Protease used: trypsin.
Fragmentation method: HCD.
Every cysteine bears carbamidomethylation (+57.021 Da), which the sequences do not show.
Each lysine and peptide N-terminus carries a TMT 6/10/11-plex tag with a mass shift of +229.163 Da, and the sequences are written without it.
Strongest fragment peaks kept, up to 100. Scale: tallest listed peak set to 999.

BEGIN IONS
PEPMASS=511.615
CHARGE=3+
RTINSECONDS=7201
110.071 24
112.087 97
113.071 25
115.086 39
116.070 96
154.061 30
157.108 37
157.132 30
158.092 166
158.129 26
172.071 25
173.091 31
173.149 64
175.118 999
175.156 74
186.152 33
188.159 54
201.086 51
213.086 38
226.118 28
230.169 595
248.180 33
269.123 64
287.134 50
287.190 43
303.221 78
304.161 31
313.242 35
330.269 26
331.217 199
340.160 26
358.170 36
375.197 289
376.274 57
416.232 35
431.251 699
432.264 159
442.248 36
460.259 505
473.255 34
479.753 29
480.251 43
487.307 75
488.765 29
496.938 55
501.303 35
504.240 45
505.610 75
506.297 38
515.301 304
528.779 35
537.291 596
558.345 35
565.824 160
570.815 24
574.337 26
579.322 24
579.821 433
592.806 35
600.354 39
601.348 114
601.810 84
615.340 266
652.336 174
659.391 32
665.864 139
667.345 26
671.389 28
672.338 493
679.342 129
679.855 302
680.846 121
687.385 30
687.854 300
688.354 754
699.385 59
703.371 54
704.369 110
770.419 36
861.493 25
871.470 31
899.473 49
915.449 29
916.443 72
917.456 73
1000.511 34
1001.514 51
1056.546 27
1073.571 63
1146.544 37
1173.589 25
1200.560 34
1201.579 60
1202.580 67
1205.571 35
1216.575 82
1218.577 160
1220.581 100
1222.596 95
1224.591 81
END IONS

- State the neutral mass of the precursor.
  Take the m/z, subtract 1.00728, multiply what remains by 3, and you get 1531.823 Da.

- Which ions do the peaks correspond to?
  175.118 = y1, 431.251 = y5²⁺, 537.291 = y7²⁺, 230.169 = cleaved tag, 460.259 = b2, 672.338 = b4, 579.821 = b6²⁺, 515.301 = b5²⁺, 679.855 = b8²⁺, 375.197 = y3, 615.340 = b7²⁺, 331.217 = b1, 158.092 = y1-NH3, 432.264 = a2, 112.087 = imm(R-NH3), 601.810 = y8²⁺, 303.221 = a1, 487.307 = internal-KE, 505.610 = p-H2O³⁺, 1073.571 = y7, 699.385 = internal-EPDK, 201.086 = internal-EA, 287.134 = y2-NH3, 504.240 = y4, 480.251 = y6-NH3²⁺, 506.297 = b5-H2O²⁺, 213.086 = internal-PD, 157.108 = y1-H2O, 358.170 = y3-NH3, 442.248 = b2-H2O, 770.419 = internal-PDKEA, 558.345 = internal-KEA, 592.806 = y8-H2O²⁺, 528.779 = y7-NH3²⁺, 304.161 = y2, 173.091 = internal-EA-CO, 687.385 = internal-KEAE, 488.765 = y6²⁺, 1056.546 = y7-NH3, 861.493 = y5, 570.815 = b6-H2O²⁺

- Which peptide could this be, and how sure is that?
  #1 TEPDKEAER 0.99

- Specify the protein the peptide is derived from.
  Uncharacterized protein (CHLRE_12g508100v5, A8IK96), residues 132 to 140.

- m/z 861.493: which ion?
  The identity of the m/z 861.493 peak is y5: the last 5 residues (KEAER), charge 1+.

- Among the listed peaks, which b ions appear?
  b1, b2, b4, b5, b6, b7 and b8.

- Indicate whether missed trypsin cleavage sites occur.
  1, on the C-terminal side of K5.